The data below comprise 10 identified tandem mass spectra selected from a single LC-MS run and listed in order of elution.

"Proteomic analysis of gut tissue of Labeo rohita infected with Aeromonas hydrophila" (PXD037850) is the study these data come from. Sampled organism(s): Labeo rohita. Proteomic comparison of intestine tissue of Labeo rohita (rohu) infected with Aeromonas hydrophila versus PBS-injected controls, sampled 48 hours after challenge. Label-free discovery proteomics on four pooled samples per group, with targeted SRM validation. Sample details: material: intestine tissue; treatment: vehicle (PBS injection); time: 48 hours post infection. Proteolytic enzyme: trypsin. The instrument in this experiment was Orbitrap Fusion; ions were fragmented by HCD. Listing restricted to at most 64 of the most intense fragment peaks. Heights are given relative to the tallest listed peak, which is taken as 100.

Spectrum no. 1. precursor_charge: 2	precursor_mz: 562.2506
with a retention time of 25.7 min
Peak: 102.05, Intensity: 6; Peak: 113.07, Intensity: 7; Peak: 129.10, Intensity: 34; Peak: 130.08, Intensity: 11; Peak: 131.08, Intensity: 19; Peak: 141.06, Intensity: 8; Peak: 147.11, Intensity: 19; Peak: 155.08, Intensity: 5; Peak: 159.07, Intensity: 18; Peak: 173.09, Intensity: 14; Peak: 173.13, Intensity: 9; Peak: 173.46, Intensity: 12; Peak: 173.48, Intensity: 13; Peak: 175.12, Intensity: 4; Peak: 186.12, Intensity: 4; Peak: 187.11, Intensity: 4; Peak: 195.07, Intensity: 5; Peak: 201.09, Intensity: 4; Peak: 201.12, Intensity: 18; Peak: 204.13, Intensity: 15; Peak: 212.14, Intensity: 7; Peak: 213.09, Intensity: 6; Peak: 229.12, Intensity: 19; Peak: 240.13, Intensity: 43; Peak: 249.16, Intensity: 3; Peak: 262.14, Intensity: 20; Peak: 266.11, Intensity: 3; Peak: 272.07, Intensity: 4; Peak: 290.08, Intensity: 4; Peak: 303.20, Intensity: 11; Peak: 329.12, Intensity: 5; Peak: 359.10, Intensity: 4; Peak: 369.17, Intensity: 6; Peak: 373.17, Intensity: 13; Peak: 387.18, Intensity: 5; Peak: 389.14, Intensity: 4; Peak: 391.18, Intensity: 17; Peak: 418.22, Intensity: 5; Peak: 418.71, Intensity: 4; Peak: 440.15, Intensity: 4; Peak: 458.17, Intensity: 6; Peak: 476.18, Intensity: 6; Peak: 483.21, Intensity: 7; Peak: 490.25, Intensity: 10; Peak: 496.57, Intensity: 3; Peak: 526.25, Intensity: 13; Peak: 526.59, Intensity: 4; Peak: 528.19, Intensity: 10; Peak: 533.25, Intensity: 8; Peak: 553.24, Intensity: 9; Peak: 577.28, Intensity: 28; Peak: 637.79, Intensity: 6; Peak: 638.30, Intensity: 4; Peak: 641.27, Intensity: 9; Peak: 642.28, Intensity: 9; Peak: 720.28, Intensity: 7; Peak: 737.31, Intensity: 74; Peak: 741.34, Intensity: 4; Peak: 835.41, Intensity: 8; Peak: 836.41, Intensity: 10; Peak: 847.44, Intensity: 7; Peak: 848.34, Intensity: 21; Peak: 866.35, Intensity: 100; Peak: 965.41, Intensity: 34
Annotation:
mz,ion
147.11,y1
262.14,y2
391.18,y3
490.25,y4
577.28,y5
737.31,y6
866.35,y7
965.41,y8
483.21,y8 2+
159.07,b2
387.18,b4
129.10,y1-H2O
130.08,y1-NH3
373.17,y3-H2O
720.28,y6-NH3
848.34,y7-H2O
141.06,b2-H2O
240.13,b3-H2O
369.17,b4-H2O
131.08,a2
553.24,prec-H2O 2+
173.13,int TV-CO
187.11,int SV
201.12,int TV
229.12,int VE
272.07,int EC(cam)-H2O
290.08,int EC(cam)
389.14,int VEC(cam)
476.18,int VEC(cam)S
102.05,E immonium
Possible sequences: {"GTVEC(cam)SVEDK": "99%"}
Chemical formula: C44H74N12O20S; Intensity explained: 71%; Observed mass: 1122.487 Da

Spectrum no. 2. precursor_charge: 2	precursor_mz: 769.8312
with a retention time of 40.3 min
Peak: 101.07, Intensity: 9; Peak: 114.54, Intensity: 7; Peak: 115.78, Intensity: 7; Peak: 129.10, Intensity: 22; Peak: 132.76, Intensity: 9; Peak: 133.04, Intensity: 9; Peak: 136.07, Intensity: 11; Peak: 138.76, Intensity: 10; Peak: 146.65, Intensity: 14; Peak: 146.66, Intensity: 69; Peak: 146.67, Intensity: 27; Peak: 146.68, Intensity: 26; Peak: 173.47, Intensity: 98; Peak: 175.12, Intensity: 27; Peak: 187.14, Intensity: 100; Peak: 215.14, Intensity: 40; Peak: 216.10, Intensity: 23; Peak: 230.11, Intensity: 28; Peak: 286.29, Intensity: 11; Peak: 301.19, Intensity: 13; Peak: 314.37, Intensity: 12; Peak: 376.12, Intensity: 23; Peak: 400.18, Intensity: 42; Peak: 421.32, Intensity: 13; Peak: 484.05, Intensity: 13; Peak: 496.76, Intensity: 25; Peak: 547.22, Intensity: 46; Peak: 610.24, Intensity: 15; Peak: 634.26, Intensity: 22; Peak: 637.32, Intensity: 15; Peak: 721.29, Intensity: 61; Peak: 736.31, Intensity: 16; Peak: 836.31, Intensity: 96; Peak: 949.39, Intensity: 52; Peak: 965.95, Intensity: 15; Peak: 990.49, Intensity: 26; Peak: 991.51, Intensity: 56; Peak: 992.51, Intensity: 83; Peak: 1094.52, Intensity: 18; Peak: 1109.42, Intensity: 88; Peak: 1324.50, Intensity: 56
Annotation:
mz,ion
175.12,y1
547.22,y4
634.26,y5
721.29,y6
836.31,y7
949.39,y8
1109.42,y9
1324.50,y11
215.14,b2
610.24,y10-H2O 2+
187.14,a2
216.10,int SQ
376.12,int SQC(cam)
101.07,Q immonium
133.04,C(cam) immonium
Possible sequences: {"TISQC(cam)IDSSPC(cam)DR": "99%"}
Chemical formula: C59H99N19O25S2; Intensity explained: 49%; Observed mass: 1537.648 Da

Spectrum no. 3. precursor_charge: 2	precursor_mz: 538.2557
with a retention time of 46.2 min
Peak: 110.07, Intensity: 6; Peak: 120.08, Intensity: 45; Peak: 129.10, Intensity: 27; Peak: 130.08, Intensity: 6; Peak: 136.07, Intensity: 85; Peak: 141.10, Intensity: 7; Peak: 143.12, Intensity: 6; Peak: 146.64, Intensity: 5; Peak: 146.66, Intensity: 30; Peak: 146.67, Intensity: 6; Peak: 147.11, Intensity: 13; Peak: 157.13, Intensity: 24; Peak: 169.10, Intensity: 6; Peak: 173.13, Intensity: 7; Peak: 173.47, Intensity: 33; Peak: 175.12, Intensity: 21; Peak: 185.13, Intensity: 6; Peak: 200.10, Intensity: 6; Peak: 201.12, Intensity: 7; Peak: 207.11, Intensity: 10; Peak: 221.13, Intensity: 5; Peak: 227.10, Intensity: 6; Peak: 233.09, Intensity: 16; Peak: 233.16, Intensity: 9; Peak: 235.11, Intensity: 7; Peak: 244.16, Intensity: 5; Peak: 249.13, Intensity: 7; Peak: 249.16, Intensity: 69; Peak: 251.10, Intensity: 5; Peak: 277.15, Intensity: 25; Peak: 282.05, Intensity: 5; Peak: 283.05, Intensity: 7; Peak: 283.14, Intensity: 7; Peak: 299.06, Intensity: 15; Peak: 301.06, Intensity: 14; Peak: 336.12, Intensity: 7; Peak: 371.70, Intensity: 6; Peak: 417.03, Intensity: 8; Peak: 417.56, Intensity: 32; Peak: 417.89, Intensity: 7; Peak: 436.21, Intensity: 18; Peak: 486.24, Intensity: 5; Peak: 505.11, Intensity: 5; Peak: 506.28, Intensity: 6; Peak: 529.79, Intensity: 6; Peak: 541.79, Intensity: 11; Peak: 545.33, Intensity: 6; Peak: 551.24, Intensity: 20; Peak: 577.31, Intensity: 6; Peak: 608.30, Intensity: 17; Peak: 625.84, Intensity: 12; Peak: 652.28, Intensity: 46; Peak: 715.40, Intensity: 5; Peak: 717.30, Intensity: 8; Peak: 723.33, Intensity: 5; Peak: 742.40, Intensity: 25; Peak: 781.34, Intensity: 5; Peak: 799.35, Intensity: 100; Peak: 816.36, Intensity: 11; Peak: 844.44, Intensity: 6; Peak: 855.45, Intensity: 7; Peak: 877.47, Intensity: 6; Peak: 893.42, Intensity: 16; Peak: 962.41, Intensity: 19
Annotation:
mz,ion
175.12,y1
436.21,y4
551.24,y5
652.28,y6
799.35,y7
962.41,y8
277.15,b2
781.34,y7-H2O
249.16,a2
120.08,F immonium
136.07,Y immonium
Possible sequences: {"LYFTDSSSR": "99%"}
Chemical formula: C47H70N12O17; Intensity explained: 46%; Observed mass: 1074.497 Da

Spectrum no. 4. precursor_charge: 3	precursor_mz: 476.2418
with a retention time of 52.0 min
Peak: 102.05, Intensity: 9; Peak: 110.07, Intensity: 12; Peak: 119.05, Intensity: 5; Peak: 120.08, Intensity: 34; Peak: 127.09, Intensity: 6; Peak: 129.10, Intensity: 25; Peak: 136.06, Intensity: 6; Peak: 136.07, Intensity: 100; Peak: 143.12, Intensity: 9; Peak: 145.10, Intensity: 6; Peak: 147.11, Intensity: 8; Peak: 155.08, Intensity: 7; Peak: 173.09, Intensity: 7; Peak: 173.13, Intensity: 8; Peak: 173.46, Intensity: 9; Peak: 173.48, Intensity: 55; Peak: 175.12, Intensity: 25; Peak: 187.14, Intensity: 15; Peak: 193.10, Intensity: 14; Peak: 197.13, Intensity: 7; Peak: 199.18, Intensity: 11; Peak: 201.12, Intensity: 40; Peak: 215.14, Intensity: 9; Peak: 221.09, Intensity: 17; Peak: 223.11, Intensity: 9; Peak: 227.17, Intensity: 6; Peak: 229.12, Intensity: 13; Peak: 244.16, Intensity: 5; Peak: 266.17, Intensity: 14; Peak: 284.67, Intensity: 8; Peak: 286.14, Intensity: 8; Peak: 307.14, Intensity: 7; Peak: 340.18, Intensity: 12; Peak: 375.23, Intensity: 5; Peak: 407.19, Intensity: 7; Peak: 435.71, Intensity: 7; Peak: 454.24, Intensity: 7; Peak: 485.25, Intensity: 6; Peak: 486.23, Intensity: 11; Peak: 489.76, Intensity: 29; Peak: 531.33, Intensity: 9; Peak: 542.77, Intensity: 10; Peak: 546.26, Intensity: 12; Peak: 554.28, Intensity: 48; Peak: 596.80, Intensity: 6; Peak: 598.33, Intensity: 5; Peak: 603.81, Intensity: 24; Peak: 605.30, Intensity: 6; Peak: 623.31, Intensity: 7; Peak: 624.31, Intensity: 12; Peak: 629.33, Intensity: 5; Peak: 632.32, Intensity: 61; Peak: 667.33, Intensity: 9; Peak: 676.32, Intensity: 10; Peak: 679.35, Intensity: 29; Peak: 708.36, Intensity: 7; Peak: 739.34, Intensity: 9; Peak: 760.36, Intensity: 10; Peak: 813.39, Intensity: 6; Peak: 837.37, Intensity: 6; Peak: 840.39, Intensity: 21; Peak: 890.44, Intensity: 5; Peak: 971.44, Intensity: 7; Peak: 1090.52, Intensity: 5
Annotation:
mz,ion
175.12,y1
531.33,y4
266.17,y4 2+
454.24,y7 2+
489.76,y8 2+
554.28,y9 2+
603.81,y10 2+
632.32,y11 2+
221.09,b2
629.33,y5-NH3
890.44,y7-NH3
1090.52,y9-NH3
623.31,y11-H2O 2+
193.10,a2
173.13,int SL-CO
201.12,int SL
229.12,int VE
286.14,int GVE
102.05,E immonium
120.08,F immonium
136.07,Y immonium
Possible sequences: {"YGVEAFNDSLRR": "99%"}
Chemical formula: C62H95N19O20; Intensity explained: 52%; Observed mass: 1425.704 Da

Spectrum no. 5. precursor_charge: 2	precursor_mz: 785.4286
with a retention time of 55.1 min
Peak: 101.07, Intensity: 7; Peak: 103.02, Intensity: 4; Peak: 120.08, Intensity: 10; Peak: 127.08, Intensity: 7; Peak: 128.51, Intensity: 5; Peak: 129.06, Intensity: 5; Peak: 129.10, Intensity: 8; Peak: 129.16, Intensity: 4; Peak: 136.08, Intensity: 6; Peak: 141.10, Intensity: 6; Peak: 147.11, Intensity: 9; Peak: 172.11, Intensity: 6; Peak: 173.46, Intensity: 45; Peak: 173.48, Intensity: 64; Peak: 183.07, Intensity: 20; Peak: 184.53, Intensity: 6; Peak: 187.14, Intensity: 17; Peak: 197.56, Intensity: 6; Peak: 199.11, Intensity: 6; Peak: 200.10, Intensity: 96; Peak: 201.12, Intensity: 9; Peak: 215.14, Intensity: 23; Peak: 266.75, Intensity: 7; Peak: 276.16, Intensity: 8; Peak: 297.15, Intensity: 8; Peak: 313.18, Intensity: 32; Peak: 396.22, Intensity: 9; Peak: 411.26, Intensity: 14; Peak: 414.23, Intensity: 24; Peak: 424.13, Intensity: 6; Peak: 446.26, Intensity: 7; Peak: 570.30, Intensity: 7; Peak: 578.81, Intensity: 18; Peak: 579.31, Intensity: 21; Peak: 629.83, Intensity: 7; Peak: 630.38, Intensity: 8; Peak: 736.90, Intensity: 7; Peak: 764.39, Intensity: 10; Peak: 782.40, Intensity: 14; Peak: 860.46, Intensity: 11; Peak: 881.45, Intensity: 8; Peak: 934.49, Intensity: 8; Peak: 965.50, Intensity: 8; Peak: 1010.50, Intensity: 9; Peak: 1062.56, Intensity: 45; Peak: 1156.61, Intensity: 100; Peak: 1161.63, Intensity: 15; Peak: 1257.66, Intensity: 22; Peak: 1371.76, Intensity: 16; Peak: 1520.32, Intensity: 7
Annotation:
mz,ion
147.11,y1
276.16,y2
446.26,y4
630.38,y6
860.46,y8
1156.61,y11
578.81,y11 2+
1257.66,y12
200.10,b2
313.18,b3
414.23,b4
129.10,y1-H2O
570.30,y11-NH3 2+
183.07,b2-NH3
396.22,b4-H2O
172.11,a2
187.14,int LT-CO
199.11,int TP
215.14,int LT
297.15,int PAQ
101.07,Q immonium
579.31,y11 2+ iso1
Possible sequences: {"AQLTPAQTEALAVEK": "99%"}
Chemical formula: C68H116N18O24; Intensity explained: 57%; Observed mass: 1568.843 Da

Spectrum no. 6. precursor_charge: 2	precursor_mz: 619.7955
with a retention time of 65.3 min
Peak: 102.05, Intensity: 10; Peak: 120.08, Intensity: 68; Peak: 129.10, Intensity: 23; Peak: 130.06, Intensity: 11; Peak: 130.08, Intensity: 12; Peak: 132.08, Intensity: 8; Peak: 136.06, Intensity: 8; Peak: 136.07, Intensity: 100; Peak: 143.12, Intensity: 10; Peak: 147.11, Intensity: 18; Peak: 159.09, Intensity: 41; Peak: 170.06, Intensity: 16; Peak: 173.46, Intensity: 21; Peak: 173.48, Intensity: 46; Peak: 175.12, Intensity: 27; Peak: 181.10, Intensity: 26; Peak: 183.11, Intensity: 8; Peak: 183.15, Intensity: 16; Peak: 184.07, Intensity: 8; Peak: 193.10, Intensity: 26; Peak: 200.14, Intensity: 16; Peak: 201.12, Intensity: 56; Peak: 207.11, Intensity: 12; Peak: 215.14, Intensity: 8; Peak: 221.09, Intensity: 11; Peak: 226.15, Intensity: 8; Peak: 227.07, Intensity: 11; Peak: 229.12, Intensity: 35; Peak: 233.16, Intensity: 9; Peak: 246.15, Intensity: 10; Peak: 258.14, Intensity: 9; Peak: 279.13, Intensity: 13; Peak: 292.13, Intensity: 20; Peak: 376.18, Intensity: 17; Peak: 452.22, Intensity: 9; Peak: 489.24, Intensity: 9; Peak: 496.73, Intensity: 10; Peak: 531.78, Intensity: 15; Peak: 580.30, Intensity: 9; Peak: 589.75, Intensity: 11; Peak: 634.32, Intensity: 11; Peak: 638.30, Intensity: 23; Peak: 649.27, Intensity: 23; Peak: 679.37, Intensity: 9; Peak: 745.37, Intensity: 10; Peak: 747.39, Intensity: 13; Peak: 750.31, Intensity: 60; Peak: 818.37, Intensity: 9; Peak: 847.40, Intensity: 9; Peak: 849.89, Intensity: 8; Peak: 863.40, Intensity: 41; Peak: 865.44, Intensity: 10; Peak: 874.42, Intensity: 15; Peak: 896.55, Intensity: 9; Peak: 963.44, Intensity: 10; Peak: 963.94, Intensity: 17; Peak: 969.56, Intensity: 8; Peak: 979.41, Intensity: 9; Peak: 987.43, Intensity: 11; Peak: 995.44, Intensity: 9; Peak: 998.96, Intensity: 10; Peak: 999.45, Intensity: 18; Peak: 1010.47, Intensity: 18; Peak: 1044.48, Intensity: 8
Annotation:
mz,ion
175.12,y1
489.24,y4
649.27,y5
750.31,y6
863.40,y7
1010.47,y8
229.12,b2
376.18,b3
496.73,y8-H2O 2+
201.12,a2
120.08,F immonium
Possible sequences: {"DLFLTC(cam)AQDR": "99%"}
Chemical formula: C52H83N15O18S; Intensity explained: 31%; Observed mass: 1237.576 Da

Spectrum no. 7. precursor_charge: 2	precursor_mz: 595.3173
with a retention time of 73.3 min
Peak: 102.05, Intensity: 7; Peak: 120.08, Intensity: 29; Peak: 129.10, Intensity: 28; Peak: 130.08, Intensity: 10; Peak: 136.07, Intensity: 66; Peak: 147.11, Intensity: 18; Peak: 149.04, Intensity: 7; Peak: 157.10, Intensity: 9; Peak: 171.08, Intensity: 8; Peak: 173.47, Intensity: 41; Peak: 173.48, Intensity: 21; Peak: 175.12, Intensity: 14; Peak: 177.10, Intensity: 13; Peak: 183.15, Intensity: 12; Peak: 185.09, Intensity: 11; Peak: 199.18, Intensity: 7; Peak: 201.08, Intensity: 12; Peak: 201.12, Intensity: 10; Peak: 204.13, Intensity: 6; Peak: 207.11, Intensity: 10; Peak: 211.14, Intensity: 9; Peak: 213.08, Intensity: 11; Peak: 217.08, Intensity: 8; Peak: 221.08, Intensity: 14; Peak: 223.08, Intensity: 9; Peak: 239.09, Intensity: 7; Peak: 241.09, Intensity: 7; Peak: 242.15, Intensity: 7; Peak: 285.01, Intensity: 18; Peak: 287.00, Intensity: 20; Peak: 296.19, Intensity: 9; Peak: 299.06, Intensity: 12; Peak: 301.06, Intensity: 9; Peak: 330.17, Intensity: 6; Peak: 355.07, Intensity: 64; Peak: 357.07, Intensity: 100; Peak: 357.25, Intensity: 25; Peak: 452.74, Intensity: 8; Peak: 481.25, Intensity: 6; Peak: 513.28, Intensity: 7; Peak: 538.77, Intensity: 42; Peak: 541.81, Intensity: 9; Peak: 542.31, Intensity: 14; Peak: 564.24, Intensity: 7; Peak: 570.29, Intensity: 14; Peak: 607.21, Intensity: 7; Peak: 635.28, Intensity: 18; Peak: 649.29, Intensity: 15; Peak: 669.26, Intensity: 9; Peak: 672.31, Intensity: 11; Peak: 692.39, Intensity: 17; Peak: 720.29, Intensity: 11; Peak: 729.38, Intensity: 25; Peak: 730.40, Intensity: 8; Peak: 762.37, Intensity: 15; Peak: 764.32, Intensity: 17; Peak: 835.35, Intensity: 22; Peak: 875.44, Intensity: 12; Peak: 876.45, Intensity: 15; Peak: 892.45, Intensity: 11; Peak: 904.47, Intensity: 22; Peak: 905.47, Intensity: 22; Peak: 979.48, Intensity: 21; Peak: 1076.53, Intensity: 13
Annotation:
mz,ion
147.11,y1
357.25,y3
892.45,y7
979.48,y8
1076.53,y9
538.77,y9 2+
211.14,b2
720.29,b6
129.10,y1-H2O
130.08,y1-NH3
183.15,a2
607.21,int PSFC(cam)D
120.08,F immonium
Possible sequences: {"IPSFC(cam)DIPLK": "99%"}
Chemical formula: C55H88N12O15S; Intensity explained: 22%; Observed mass: 1188.620 Da

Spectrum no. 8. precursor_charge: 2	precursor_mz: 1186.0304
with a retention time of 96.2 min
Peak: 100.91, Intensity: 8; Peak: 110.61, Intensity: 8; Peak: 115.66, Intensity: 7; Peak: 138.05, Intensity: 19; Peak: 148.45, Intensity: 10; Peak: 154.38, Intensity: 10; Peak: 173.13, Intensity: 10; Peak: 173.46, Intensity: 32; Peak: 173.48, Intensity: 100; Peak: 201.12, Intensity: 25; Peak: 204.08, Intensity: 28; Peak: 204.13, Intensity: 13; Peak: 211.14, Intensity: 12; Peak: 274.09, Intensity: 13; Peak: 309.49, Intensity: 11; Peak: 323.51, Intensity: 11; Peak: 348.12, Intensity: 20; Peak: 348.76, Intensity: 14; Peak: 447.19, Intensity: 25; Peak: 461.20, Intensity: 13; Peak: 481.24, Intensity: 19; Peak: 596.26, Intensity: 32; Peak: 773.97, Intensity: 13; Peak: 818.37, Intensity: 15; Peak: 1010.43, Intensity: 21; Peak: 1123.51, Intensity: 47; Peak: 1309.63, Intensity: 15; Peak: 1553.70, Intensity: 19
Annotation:
mz,ion
204.13,y2
481.24,y4
596.26,y5
1010.43,y9
1123.51,y10
1309.63,y12
1553.70,y14
201.12,b2
447.19,b4
818.37,b7
173.13,a2
348.12,int TMD
461.20,int TMDI
Possible sequences: {"VTMDIEEDESVIEDAVDNYGK": "90%"}
Chemical formula: C99H155N23O42S; Intensity explained: 48%; Observed mass: 2370.046 Da

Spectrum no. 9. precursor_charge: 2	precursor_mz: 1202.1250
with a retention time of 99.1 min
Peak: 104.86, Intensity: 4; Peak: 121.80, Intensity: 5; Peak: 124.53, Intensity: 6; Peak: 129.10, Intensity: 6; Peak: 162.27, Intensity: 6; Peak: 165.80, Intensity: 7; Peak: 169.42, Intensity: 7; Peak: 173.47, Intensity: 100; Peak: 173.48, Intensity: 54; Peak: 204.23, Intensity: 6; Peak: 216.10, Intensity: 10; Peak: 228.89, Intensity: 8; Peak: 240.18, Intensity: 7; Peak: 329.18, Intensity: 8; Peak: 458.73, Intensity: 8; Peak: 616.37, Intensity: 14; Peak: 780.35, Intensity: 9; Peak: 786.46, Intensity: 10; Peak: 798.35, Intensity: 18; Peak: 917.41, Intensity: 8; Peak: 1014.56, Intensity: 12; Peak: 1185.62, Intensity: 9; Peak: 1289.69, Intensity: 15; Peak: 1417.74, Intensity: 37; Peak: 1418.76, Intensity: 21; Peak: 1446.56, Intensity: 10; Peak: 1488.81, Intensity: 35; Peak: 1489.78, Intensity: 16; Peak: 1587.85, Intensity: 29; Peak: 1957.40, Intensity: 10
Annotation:
mz,ion
616.37,y6
786.46,y8
1014.56,y10
1289.69,y13
1417.74,y15
1488.81,y16
1587.85,y17
216.10,b2
329.18,b3
129.10,y1-H2O
798.35,b8-H2O
Possible sequences: {"NTIEDGSVVAGAGAFEVAVADALVK": "90%"}
Chemical formula: C105H171N27O37; Intensity explained: 39%; Observed mass: 2402.235 Da

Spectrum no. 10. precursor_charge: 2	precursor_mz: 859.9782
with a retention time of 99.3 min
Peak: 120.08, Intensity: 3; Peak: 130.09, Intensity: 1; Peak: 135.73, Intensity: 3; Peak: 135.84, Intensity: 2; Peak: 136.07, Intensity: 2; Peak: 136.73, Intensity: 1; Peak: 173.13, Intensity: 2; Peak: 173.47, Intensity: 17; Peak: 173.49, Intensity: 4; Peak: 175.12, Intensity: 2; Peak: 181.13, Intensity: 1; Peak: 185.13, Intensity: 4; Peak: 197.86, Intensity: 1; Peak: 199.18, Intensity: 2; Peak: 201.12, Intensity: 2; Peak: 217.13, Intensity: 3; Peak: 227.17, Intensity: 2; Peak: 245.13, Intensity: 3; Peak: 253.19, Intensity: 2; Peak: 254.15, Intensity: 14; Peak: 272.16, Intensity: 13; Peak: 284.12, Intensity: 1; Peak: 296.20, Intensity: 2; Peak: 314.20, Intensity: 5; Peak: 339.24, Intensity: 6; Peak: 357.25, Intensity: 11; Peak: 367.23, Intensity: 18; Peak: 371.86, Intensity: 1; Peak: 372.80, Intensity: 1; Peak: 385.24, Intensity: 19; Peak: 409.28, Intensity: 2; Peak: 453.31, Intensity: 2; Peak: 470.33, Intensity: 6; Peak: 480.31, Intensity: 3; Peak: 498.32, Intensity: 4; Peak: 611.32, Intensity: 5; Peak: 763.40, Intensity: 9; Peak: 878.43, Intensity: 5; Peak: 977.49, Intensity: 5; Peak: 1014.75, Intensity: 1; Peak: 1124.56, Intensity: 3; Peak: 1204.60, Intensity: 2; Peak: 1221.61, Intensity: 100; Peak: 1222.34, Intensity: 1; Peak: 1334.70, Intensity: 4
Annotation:
mz,ion
175.12,y1
763.40,y6
878.43,y7
977.49,y8
1124.56,y9
1221.61,y10
611.32,y10 2+
1334.70,y11
185.13,b2
272.16,b3
385.24,b4
498.32,b5
1204.60,y10-NH3
254.15,b3-H2O
367.23,b4-H2O
480.31,b5-H2O
357.25,a4
470.33,a5
173.13,int SL-CO
199.18,int LI-CO
201.12,int SL
217.13,int PF-CO
227.17,int LI
245.13,int PF
296.20,int SLI-H2O
314.20,int SLI
120.08,F immonium
Possible sequences: {"LASLIPFVDAFQLER": "99%"}
Chemical formula: C81H127N19O22; Intensity explained: 83%; Observed mass: 1717.942 Da